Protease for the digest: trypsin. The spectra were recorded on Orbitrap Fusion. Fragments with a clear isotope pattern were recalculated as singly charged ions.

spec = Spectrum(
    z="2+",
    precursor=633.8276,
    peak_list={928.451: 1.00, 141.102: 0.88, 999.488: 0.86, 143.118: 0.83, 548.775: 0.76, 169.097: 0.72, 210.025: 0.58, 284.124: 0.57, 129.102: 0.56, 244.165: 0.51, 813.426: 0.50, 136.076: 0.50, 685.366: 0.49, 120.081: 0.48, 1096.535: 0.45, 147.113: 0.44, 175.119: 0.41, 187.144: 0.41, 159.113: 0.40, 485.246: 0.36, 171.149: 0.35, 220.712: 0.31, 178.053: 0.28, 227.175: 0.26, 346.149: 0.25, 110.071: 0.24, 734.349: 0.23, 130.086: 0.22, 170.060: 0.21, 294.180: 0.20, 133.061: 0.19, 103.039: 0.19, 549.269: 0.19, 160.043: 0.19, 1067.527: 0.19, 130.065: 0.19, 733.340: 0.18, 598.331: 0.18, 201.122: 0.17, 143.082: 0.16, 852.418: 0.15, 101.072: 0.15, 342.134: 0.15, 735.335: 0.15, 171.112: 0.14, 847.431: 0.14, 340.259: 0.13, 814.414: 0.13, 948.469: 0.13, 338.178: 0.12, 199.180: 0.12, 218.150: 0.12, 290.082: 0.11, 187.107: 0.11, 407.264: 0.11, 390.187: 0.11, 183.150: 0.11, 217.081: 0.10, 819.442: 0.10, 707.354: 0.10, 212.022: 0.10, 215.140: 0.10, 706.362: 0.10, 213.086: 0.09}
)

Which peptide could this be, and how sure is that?
1. GLPADQSIFYR - 0.99

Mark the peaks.
101.072 → immonium Q
120.081 → immonium F
136.076 → immonium Y
143.118 → a2
171.112 → b2
175.119 → y1
284.124 → internal PAD
338.178 → y2
485.246 → y3
548.775 → y9++
598.331 → y4
685.366 → y5
813.426 → y6
928.451 → y7
999.488 → y8
1096.535 → y9

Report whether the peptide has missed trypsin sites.
No.

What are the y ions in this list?
y1, y2, y3, y4, y5, y6, y7, y8 and y9.